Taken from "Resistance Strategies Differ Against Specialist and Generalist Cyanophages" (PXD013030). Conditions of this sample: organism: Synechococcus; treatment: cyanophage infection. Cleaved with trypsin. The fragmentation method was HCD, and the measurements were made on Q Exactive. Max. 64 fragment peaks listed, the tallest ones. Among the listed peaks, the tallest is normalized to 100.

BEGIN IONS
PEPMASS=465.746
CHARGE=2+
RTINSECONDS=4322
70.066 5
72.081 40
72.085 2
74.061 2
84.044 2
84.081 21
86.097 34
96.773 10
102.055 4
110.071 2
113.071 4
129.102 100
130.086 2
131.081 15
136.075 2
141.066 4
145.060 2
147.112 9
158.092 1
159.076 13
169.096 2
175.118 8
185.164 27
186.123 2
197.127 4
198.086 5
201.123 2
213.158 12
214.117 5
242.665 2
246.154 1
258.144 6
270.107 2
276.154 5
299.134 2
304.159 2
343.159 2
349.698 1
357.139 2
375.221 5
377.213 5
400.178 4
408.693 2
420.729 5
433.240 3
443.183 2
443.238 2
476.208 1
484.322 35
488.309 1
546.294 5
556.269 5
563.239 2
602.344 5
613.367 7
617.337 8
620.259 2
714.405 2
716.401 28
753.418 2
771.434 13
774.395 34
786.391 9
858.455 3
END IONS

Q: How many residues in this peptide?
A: Residue count: 8.

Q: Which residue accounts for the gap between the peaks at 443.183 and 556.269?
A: Gap of 113.086 observed, consistent with residue mass 113.084 for leucine or isoleucine (L/I).

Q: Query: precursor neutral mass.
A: Result 929.477 Da; calc: (m/z − 1.00728) × 2.

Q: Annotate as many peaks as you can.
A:
immonium V: 72.081
immonium E-H2O: 84.044
immonium K-NH3: 84.081
immonium L/I: 86.097
immonium E: 102.055
a1: 129.102
y1-NH3: 130.086
y1: 147.112
int(LV-CO): 185.164
a2: 186.123
int(LV): 213.158
b2: 214.117
y2-H2O: 258.144
y2: 276.154
int(DNL): 343.159
y3: 375.221
int(GDNL): 400.178
b4: 443.183
y4: 488.309
b5: 556.269
y5: 602.344
y7: 774.395

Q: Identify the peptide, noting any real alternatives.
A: [Carbamidomethyl]-VGDNLVEK, probability 0.90

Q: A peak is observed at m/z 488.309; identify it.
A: At m/z 488.309: y4, corresponding to the last 4 residues (LVEK), charge 1+.